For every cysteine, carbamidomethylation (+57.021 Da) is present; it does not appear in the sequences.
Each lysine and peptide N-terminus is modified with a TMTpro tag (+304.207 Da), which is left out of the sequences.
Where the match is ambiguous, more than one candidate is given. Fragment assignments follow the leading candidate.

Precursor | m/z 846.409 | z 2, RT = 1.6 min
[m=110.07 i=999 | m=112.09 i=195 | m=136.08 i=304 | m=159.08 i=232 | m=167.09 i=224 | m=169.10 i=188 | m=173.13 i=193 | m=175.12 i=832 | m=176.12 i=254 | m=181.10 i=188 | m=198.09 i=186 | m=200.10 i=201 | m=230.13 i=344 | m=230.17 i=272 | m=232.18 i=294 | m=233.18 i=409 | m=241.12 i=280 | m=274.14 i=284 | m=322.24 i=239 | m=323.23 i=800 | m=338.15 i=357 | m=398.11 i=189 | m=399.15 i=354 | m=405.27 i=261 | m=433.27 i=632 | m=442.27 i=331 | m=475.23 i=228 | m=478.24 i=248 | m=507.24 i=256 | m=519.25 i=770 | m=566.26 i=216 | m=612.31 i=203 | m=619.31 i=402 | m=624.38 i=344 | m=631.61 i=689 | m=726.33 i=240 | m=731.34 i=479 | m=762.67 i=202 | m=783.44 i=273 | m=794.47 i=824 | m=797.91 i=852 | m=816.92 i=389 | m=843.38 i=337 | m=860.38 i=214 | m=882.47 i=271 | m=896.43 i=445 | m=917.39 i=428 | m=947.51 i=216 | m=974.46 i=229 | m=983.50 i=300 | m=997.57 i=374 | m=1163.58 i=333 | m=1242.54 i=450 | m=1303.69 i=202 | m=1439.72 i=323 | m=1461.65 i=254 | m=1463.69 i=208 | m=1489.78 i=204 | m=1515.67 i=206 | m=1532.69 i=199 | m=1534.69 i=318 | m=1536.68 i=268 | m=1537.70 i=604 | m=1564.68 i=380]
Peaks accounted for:
y(1)	175.12
y(5)	519.25
b(1)	433.27
y(9)	917.39
a(1)	405.27
y(8)	860.38
Peptide matches: {"QPSGTGPEDTEGGR": 0.90}
Mods: only the fixed ones
Calculated monoisotopic mass: 1690.8083 Da
Intensity explained: 14%
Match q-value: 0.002
Source protein: Microtubule-associated protein tau (MAPT, P10636)
Location: 169-182
Measured neutral mass: 1690.803 Da

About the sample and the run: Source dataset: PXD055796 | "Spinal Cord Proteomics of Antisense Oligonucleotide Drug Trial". The sample derives from Homo sapiens. Sample conditions: run type: fraction series; material: spinal cord tissue; extract: high-pH reversed-phase peptide fraction; fraction: 23. Protease: trypsin. Spectra from Orbitrap Astral, fragmentation method HCD.